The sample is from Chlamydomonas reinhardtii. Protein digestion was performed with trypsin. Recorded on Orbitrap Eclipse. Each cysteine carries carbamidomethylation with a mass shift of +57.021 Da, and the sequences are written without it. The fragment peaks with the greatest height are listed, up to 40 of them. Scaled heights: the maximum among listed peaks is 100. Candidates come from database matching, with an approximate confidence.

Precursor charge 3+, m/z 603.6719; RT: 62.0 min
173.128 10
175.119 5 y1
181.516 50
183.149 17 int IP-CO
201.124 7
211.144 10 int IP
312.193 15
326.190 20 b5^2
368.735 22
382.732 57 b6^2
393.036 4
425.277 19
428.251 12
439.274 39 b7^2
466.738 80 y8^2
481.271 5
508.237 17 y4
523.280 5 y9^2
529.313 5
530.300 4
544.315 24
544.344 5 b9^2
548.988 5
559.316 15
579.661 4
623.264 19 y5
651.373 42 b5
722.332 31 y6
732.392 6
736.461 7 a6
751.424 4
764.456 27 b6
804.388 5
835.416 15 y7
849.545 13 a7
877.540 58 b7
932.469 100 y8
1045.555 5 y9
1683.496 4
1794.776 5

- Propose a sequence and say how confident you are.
  FLRPHLIPLVDAMMR 0.99